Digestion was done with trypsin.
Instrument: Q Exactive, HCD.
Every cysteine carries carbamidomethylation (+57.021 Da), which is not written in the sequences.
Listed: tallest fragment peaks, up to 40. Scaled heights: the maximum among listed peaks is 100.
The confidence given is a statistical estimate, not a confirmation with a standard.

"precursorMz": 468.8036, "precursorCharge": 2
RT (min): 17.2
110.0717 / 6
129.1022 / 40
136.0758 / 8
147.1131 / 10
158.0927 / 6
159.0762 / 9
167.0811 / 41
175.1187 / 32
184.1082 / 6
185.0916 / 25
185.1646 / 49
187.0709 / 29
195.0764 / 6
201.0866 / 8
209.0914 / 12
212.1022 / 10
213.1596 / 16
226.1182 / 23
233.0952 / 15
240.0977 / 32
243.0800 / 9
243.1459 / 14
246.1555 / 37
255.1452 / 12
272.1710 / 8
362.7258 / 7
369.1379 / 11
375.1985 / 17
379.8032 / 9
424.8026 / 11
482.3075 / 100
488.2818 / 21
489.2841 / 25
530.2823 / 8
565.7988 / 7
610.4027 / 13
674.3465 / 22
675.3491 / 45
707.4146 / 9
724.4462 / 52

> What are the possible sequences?
1) LVNKPLPR	0.99

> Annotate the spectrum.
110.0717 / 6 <n/a>
129.1022 / 40 <n/a>
136.0758 / 8 <n/a>
147.1131 / 10 <n/a>
158.0927 / 6 <y1-NH3+>
159.0762 / 9 <n/a>
167.0811 / 41 <n/a>
175.1187 / 32 <y1+>
184.1082 / 6 <n/a>
185.0916 / 25 <n/a>
185.1646 / 49 <a2+>
187.0709 / 29 <n/a>
195.0764 / 6 <n/a>
201.0866 / 8 <n/a>
209.0914 / 12 <n/a>
212.1022 / 10 <n/a>
213.1596 / 16 <b2+>
226.1182 / 23 <n/a>
233.0952 / 15 <n/a>
240.0977 / 32 <n/a>
243.0800 / 9 <n/a>
243.1459 / 14 <n/a>
246.1555 / 37 <n/a>
255.1452 / 12 <y2-NH3+>
272.1710 / 8 <y2+>
362.7258 / 7 <y6++>
369.1379 / 11 <n/a>
375.1985 / 17 <n/a>
379.8032 / 9 <n/a>
424.8026 / 11 <n/a>
482.3075 / 100 <y4+>
488.2818 / 21 <n/a>
489.2841 / 25 <n/a>
530.2823 / 8 <n/a>
565.7988 / 7 <n/a>
610.4027 / 13 <y5+>
674.3465 / 22 <n/a>
675.3491 / 45 <n/a>
707.4146 / 9 <y6-NH3+>
724.4462 / 52 <y6+>

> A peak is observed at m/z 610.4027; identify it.
m/z 610.4027 is y5+: the last 5 residues (KPLPR), charge 1+.